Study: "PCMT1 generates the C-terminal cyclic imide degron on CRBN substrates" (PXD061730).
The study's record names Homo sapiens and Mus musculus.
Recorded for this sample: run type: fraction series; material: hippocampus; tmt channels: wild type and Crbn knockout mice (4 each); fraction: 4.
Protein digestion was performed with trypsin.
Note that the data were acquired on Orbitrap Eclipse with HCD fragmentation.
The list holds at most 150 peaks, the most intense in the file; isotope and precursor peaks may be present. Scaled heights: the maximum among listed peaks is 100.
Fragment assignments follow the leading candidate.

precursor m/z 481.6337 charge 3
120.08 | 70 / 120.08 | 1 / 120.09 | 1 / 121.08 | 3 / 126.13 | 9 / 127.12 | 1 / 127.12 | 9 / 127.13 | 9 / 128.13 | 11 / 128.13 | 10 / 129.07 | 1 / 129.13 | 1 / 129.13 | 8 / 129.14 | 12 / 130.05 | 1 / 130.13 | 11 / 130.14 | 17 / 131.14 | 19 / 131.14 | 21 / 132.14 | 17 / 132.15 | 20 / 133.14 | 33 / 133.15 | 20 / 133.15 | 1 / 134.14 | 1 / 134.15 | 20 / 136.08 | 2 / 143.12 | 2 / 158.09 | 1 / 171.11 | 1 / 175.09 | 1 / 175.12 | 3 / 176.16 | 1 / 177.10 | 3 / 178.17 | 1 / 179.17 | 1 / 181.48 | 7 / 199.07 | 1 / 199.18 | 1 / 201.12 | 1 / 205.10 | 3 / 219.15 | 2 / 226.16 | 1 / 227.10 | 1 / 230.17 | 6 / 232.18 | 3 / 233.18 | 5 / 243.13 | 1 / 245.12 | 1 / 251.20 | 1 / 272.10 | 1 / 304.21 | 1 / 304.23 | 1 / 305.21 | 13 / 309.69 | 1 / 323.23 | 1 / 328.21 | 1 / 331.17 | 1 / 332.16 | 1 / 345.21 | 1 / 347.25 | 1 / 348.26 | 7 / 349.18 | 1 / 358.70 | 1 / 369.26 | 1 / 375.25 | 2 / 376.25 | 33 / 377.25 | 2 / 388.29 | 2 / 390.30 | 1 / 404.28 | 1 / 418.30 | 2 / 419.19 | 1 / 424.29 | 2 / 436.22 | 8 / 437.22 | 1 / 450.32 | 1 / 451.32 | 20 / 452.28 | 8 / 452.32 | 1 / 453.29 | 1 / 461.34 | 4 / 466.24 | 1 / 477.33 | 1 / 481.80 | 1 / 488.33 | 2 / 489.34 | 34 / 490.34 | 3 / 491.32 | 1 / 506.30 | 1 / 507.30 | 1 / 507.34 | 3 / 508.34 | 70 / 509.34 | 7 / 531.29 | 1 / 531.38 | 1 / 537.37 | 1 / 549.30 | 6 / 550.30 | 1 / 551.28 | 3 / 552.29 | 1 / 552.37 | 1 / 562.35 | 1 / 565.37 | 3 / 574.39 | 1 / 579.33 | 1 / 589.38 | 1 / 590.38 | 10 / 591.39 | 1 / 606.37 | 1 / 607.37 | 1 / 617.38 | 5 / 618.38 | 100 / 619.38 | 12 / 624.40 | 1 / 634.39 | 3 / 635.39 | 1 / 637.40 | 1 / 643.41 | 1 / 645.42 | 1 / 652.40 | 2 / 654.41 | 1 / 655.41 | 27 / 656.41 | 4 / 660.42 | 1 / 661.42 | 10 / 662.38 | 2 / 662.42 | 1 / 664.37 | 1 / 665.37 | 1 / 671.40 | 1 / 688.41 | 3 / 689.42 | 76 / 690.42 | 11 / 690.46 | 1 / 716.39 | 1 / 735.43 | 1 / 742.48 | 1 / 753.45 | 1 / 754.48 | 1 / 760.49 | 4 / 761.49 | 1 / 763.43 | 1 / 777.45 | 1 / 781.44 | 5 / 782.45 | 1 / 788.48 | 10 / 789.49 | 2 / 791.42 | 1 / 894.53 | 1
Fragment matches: 451.32 = y1 +K[+304.2071]; 226.16 = y1++; 508.34 = y2 +G; 655.41 = y3 +F; 328.21 = y3++; 754.48 = y4 +V; 376.25 = b1 +[+304.2071]-A; 489.34 = b2 +L; 618.38 = b3 +E; 689.42 = b4 +A; 788.48 = b5 +V; 637.40 = y3-H2O; 671.40 = b4-H2O; 348.26 = a1; 461.34 = a2; 590.38 = a3; 661.42 = a4; 760.49 = a5; 143.12 = int. AV-CO; 171.11 = int. AV; 177.10 = int. FG-CO; 205.10 = int. FG; 243.13 = int. LE; 120.08 = Imm-F; 305.21 = cleaved tag; 126.13 = tag reporter; 127.12 = tag reporter; 127.12 = tag reporter; 127.13 = tag reporter; 128.13 = tag reporter; 128.13 = tag reporter; 129.13 = tag reporter; 129.13 = tag reporter; 129.14 = tag reporter; 130.13 = tag reporter; 130.14 = tag reporter; 131.14 = tag reporter; 131.14 = tag reporter; 132.14 = tag reporter; 132.15 = tag reporter; 133.14 = tag reporter; 133.15 = tag reporter; 133.15 = tag reporter; 134.14 = tag reporter; 134.15 = tag reporter; 121.08 = Imm-F 13C; 377.25 = b1 13C; 452.32 = y1 13C; 490.34 = b2 13C; 509.34 = y2 13C; 591.39 = a3 13C; 619.38 = b3 13C; 656.41 = y3 13C; 662.42 = a4 13C; 690.42 = b4 13C; 761.49 = a5 13C; 789.49 = b5 13C
What it could be:
1) [+304.2071]-ALEAVFGK[+304.2071] [firm, 99%]
Chemical formula: C55[13C]14H113N11[15N]4O17 | Theoretical neutral mass: 1441.8790 Da | Precursor mass error: +0.2 ppm | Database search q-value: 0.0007